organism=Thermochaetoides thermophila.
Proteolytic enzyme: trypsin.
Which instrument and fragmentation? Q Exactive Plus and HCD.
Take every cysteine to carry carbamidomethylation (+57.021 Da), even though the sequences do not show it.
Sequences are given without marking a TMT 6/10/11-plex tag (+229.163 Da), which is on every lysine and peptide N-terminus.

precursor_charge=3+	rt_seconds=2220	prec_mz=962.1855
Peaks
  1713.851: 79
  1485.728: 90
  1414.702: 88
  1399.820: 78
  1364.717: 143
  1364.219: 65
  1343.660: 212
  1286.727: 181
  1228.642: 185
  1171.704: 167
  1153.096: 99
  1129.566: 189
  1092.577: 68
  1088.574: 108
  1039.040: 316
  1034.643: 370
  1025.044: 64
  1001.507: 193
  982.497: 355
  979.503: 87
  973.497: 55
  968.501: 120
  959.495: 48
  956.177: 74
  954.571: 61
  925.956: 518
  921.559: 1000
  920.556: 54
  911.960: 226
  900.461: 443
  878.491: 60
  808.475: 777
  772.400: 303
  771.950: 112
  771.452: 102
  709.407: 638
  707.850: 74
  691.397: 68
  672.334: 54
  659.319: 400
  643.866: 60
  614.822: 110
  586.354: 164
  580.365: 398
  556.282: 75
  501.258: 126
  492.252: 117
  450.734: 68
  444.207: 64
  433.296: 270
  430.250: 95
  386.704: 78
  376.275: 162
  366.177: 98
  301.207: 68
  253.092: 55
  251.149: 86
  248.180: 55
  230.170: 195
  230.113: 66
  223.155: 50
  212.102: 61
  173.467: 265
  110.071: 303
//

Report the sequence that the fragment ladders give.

The precursor at m/z 962.1855, charge 3+, has a neutral mass of 2883.535 Da.

Reading the y ions from the C-terminus, with water plus a proton (19.018) as the start:
y1 376.275: +357.257 = K(+229.16)
y2 433.296: +57.021 = G
y3 580.365: +147.069 = F
y4 709.407: +129.042 = tentatively E
y5 808.475: +99.068 = V
y6 921.559: +113.084 = L/I
y7 1034.643: +113.084 = L/I
y8 1171.704: +137.061 = H
y9 1286.727: +115.023 = D
y10 1399.820: +113.093 = L/I
Mass difference, last y ion to MH+: 1484.72 = residues not identified by this step

Take a proton (1.007) as the start and read the b series from the N-terminus:
b1 301.207: +300.200 = A with the terminal +229.16
b2 430.250: +129.043 = E
b(n) 659.319: +229.069 = a gap (could be D + N, in either order)
b(n) 772.400: +113.081 = L/I
b(n) 900.461: +128.061 = Q
b(n) 1001.507: +101.046 = T
b(n) 1129.566: +128.059 = Q
b(n) 1228.642: +99.076 = V
b(n) 1343.660: +115.018 = D
b(n) 1414.702: +71.042 = A
b(n) 1485.728: +71.026 = A
b(n) 1713.851: +228.123 = a gap (could be D + L/I, or E + V, in either order)

Reading, N- to C-terminus: AE[229.069 Da]LQTQVDAALDHLLV[129.042 Da]FGK (unresolved stretches are given as masses). L is written for L/I.

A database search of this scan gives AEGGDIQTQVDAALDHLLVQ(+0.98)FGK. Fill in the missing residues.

GGD accounts for the 229.069 gap (calc. 229.070).
Q(+0.98) accounts for the 129.042 gap (calc. 129.043).
Calculated mass 2883.538 Da; observed 2883.535 Da.

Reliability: very strong
What each peak is: 110.071 is immonium H; 212.102 is internal QT-H2O; 223.155 is internal HL-CO; 230.113 is internal QT; 230.170 is whole tag; 251.149 is internal HL; 253.092 is internal DH; 301.207 is b1; 366.177 is internal LDH; 376.275 is y1; 430.250 is b2; 433.296 is y2; 444.207 is internal TQVD; 580.365 is y3; 586.354 is y8²⁺; 643.866 is y9²⁺; 659.319 is b5; 691.397 is y4-H2O; 709.407 is y4; 771.452 is y12²⁺; 771.950 is y12²⁺ M+1; 772.400 is b6; 808.475 is y5; 878.491 is y14²⁺; 900.461 is b7; 921.559 is y6; 925.956 is b16²⁺; 956.177 is prec-H2O³⁺; 973.497 is b17-H2O²⁺; 982.497 is b17²⁺; 1001.507 is b8; 1034.643 is y7; 1039.040 is b18²⁺; 1088.574 is b19²⁺; 1129.566 is b9; 1153.096 is b20²⁺; 1171.704 is y8; 1228.642 is b10; 1286.727 is y9; 1343.660 is b11; 1399.820 is y10; 1414.702 is b12; 1485.728 is b13; 1713.851 is b15